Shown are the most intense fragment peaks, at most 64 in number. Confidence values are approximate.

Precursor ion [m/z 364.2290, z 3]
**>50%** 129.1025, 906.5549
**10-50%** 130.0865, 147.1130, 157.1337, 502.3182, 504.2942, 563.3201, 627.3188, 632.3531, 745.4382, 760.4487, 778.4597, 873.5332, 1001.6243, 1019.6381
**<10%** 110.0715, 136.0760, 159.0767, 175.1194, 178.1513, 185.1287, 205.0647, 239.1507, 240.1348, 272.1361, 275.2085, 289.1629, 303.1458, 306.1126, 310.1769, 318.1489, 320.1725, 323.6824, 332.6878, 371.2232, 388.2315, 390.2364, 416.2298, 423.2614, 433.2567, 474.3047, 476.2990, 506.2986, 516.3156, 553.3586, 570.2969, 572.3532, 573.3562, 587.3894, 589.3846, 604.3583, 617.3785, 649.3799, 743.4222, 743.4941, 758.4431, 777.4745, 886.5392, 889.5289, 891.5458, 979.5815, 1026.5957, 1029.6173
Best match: ALYRLAQKK
Assignment confidence: 98%
Chemical formula: C50H87N15O12
Explained intensity: 49%
Backbone bonds with an ion: 7 of 8
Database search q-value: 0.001
Residues whose order the peaks leave open: A6-Q7
Peaks accounted for: y7 at 906.5549, y1-H2O at 129.1025, y8 at 1019.6381, a2 at 157.1337, y1 at 147.1130, y1-NH3 at 130.0865, b4 at 504.2942, immonium Y at 136.0760, y7-NH3 at 889.5289, b5 at 617.3785, y2 at 275.2085, b2 at 185.1287, int(LYR) at 433.2567, y6 at 743.4941, a5 at 589.3846, y5 at 587.3894, y4 at 474.3047, a4 at 476.2990

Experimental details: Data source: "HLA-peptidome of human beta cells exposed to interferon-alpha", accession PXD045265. The sample was prepared from Homo sapiens. The sample: strain: ECN90 beta-cell line; material: pancreatic beta cells; treatment: interferon-alpha; fraction: even HPLC fractions pool. Sample preparation did not include digestion with a protease. The measurements were made on Q Exactive HF.